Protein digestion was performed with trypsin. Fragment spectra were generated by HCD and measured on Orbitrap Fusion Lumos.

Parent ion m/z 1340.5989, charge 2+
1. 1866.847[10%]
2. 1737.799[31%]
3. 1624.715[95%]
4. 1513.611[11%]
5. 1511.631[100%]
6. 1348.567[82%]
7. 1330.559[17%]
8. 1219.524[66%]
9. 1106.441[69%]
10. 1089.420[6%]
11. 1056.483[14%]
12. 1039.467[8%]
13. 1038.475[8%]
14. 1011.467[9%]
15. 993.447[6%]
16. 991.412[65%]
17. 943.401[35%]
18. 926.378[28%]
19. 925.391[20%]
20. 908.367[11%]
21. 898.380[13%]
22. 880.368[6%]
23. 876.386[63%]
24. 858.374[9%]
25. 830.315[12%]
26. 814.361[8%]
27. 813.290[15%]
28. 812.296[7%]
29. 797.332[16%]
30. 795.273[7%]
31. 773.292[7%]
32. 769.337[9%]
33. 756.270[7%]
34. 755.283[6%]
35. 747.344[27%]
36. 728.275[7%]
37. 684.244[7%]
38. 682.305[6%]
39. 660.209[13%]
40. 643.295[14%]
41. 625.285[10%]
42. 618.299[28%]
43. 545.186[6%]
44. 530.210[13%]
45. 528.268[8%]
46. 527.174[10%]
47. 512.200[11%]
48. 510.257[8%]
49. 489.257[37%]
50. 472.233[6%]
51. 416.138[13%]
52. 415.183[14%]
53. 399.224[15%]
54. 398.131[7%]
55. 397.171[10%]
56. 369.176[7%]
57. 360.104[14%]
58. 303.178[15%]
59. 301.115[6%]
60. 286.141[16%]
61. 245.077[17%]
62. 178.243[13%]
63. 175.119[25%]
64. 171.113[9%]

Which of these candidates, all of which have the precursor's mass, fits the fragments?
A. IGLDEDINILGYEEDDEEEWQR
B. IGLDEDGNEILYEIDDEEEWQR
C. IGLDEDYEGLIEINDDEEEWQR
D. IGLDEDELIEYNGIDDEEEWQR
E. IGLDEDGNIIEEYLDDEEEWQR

B
Matching the b and y ions to the spectrum gives 12 for A, 21 for B, 12 for C, 14 for D and 16 for E.

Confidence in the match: 0.98
Explained peaks: 1511.631 (y11) | 1624.715 (y12) | 1348.567 (y10) | 1106.441 (y8) | 1219.524 (y9) | 991.412 (y7) | 876.386 (y6) | 489.257 (y3) | 943.401 (b9) | 1737.799 (y13) | 618.299 (y4) | 926.378 (b9-17) | 747.344 (y5) | 175.119 (y1) | 925.391 (b9-18) | 245.077 (int(DE)) | 1330.559 (y10-18) | 286.141 (int(GLD)) | 797.332 (b8-17) | 303.178 (y2) | 399.224 (b4) | 1056.483 (b10) | 360.104 (int(DED)) | 415.183 (int(GLDE)) | 643.295 (b6) | 416.138 (int(EDGN)) | 1866.847 (y14) | 625.285 (b6-18) | 858.374 (y6-18) | 171.113 (b2) | 1039.467 (b10-17) | 510.257 (b5-18) | 528.268 (b5) | 1038.475 (b10-18) | 814.361 (b8) | 1089.420 (y8-17) | 472.233 (y3-17) | 301.115 (int(GNE)) | 682.305 (b7-18)